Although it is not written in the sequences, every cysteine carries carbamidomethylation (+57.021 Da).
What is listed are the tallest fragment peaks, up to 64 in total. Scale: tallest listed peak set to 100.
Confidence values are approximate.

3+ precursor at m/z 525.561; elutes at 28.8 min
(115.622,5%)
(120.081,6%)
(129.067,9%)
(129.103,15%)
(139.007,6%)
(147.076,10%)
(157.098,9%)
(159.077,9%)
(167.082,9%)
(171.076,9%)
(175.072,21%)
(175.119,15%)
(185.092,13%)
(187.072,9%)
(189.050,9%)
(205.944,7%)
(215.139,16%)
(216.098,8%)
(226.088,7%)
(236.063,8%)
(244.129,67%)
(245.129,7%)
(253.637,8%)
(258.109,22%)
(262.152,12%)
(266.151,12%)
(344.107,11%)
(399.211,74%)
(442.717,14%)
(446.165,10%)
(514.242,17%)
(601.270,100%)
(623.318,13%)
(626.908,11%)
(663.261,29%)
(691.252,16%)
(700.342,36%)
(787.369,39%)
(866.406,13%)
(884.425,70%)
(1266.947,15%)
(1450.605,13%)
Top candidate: [+42.0106]-CSSQWPSVSDHSR
Assignment confidence: almost certain
Alternatives: none in contention
PTMs: acetylation on the N-terminus | Elemental formula: C64H95N21O24S | Theoretical neutral mass: 1573.6580 Da | Explained intensity: 63% | Organism: Homo sapiens | Residues the ladder does not order: C1-W5
Labelled peaks:
mz,ion
601.270,y5
399.211,y3
884.425,y8
787.369,y7
700.342,y6
663.261,a5
175.072,int. SS
514.242,y4
691.252,b5
175.119,y1
442.717,y8 2+
185.092,int. PS
866.406,y8-H2O
262.152,y2
147.076,int. SS-CO
157.098,int. PS-CO
167.082,int. PS-H2O
216.098,int. SQ

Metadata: The sample was obtained from Homo sapiens. Ions fragmented via HCD.